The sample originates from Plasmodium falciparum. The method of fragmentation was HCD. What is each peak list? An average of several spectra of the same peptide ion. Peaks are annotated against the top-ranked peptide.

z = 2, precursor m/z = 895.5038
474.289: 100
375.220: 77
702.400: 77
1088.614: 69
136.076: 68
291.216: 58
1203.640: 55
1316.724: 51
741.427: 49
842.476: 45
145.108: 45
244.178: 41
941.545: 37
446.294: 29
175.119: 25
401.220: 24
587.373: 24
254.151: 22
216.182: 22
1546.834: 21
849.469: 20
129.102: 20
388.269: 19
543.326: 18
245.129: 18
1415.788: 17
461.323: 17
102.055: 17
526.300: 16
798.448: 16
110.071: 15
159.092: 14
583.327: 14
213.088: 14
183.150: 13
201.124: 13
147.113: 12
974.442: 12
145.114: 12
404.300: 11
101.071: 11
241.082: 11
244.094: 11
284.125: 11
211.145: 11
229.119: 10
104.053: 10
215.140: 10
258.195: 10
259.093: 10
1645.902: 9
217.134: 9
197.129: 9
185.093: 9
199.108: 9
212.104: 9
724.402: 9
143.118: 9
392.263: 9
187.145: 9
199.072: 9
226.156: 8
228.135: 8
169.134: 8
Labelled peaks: 175.119 (y1 +R); 543.326 (y5); 741.427 (y7 +PT); 842.476 (y8 +T); 941.545 (y9 +V); 1088.614 (y10 +F); 1203.640 (y11 +D); 1316.724 (y12 +L); 1415.788 (y13 +V); 1546.834 (y14 +M); 244.178 (b1 +[+144.1021]-V); 375.220 (b2 +M); 474.289 (b3 +V); 587.373 (b4 +L); 702.400 (b5 +D); 849.469 (b6 +F); 526.300 (y5-NH3); 724.402 (y7-NH3); 216.182 (a1); 446.294 (a3); 183.150 (internal-PL-CO); 199.108 (internal-TP); 201.124 (internal-VT); 211.145 (internal-PL); 229.119 (internal-LD); 104.053 (imm M); 145.108 (intact tag)
Assignment: [+144.1021]-VMVLDFVTPTPLGTR (prob. 99%)
Mods: an iTRAQ 4-plex tag on the N-terminus
Calculated monoisotopic mass: 1788.9930 Da
Matched intensity: 62%
Backbone bonds with an ion: 10 of 14
Stretches of unproven order: P9-T10, P11-T14